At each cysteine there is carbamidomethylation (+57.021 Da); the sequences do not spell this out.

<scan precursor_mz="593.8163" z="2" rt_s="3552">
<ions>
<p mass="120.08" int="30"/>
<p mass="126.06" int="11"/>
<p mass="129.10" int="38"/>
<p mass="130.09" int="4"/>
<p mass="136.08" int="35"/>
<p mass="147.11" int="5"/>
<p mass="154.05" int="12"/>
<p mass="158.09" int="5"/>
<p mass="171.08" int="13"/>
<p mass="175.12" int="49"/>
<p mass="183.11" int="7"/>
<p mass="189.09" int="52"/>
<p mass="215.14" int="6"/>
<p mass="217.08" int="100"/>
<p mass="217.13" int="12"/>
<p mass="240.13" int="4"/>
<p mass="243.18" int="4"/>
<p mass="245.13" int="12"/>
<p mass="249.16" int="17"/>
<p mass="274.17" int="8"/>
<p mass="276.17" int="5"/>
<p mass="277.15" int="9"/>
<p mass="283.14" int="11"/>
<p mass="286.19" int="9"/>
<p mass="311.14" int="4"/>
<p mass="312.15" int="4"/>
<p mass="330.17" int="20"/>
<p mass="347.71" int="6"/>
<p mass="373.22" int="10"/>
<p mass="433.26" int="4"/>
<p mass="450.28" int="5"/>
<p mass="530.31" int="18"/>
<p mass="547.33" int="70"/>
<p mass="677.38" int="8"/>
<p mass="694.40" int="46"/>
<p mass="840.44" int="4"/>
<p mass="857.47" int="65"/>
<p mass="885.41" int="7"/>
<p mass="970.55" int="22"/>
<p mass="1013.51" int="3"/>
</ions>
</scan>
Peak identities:
y1 +R: 175.12
y3 +FK: 450.28
y4 +P: 547.33
y4²⁺: 274.17
y5 +F: 694.40
y5²⁺: 347.71
y6 +Y: 857.47
y7 +I: 970.55
b2 +SE: 217.08
b3 +I: 330.17
y1-NH3: 158.09
y2-NH3: 286.19
y3-NH3: 433.26
y4-NH3: 530.31
y5-NH3: 677.38
y6-NH3: 840.44
b3-H2O: 312.15
a2: 189.09
int. FP-CO: 217.13
int. FP: 245.13
int. IY-CO: 249.16
int. FK: 276.17
int. IY: 277.15
int. YF-CO: 283.14
int. YF: 311.14
int. PFK: 373.22
immonium F: 120.08
immonium Y: 136.08
ID: SEIYFPFKR
Assignment confidence: 99%
Formula: C58H83N13O14
Explained intensity: 85%
Protein match: Histidine--tRNA ligase (hisS, P60920)
Neutral mass: 1185.618 Da
Residues the ladder does not order: S1-E2, F7-K8

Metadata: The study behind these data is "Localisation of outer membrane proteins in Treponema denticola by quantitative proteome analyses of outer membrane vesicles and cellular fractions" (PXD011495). The sample is from Treponema denticola ATCC 35405. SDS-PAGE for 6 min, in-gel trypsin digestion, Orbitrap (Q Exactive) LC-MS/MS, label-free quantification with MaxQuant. Enzyme used for proteolysis: trypsin. Instrument used: Q Exactive.